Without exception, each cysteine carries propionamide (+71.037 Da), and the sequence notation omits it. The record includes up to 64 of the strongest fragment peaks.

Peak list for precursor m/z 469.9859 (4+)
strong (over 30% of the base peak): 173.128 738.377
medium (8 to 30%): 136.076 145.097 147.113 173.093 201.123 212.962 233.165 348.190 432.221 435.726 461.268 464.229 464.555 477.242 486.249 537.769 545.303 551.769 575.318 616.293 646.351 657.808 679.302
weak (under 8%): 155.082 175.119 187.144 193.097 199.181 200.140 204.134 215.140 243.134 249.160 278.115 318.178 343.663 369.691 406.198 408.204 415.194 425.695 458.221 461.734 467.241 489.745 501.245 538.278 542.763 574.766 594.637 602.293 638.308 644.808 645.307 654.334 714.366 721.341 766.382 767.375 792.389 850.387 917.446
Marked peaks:
147.113	y1
204.134	y2
318.178	y3
432.221	y4
545.303	y5
646.351	y6
343.663	b5^2+
435.726	b7^2+
486.249	b8^2+
551.769	b9^2+
616.293	b10^2+
415.194	y4-NH3
477.242	b8-H2O^2+
542.763	b9-H2O^2+
657.808	b11-H2O^2+
Top candidate: ERRDEIATMETINNGK
Confidence: confident, 99%
Formula: C75H129N25O29S
Error: +1.9 ppm
Matched intensity: 23%
Protein's organism: Bos taurus
Measured neutral mass: 1875.914 Da
Order not shown by the fragments: E1-E5, I6-A7
Probable second peptide in the scan: SLYNLGGSK (2+), giving b2 201.123, y4 348.190, y6 575.318, y7 738.377, b8 792.389

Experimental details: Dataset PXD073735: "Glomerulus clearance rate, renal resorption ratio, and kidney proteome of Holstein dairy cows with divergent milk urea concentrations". organism=Bos taurus. Recorded for this sample: strain: German Holstein; material: kidney cortex and medulla; medium: total mixed ration, 15% crude protein. Enzyme: trypsin. Acquisition instrument: Q Exactive HF.